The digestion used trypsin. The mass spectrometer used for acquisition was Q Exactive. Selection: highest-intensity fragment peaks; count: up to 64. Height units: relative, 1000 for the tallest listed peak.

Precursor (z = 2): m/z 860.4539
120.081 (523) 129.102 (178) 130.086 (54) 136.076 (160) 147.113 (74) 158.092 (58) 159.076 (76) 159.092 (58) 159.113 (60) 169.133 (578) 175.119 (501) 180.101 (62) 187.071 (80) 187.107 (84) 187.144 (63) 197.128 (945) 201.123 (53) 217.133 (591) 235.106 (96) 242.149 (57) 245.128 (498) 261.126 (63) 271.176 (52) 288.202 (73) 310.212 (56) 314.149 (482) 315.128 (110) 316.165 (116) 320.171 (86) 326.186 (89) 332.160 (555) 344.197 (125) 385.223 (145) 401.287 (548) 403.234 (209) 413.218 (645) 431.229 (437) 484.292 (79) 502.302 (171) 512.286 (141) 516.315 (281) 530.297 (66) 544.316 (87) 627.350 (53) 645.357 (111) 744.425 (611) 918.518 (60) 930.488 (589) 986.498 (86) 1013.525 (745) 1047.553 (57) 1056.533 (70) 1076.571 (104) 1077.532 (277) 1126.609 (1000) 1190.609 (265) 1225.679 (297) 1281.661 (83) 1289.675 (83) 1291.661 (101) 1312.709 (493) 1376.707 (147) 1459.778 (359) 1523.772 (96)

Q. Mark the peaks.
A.
- 1126.61: y10-CH4SO+
- 197.13: b2+
- 1013.53: y9-CH4SO+
- 413.22: b4-H2O+
- 744.43: y6+
- 217.13: int PF-CO
- 930.49: y8+
- 169.13: a2+
- 332.16: int PFS
- 401.29: y3+
- 120.08: imm. F
- 175.12: y1+
- 245.13: int PF
- 1312.71: y12-CH4SO+
- 314.15: int PFS-H2O
- 431.23: b4+
- 1459.78: y13-CH4SO+
- 1225.68: y11-CH4SO+
- 516.32: y4+
- 1077.53: y9+
- 1190.61: y10+
- 403.23: a4+
- 502.30: a5+
- 1376.71: y12+
- 512.29: b5-H2O+
- 344.20: b3+
- 645.36: y5+
- 1523.77: y13+
- 235.11: int FS
- 326.19: b3-H2O+
- 544.32: int PFSVL
- 187.11: int SV
- 1289.68: y11+
- 187.07: int AD
- 159.08: int AD-CO
- 288.20: y2+
- 530.30: b5+
- 261.13: int LM[Oxidation]
- 159.11: int SV-CO
- 158.09: y1-NH3+
- 627.35: y5-H2O+
- 271.18: y2-NH3+

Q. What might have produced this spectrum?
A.
#1 VPFSVLM[Oxidation]ADVEDLIR	confident

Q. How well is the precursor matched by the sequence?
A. Computed m/z 860.4529, giving +1.1 ppm error.

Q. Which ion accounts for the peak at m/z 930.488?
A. The peak at m/z 930.488 belongs to y8+, i.e. the last 8 residues (ADVEDLIR), charge 1+.

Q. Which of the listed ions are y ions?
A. y1, y2, y3, y4, y5, y6, y8, y9, y10, y11, y12 and y13.

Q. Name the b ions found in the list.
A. b2, b3, b4 and b5.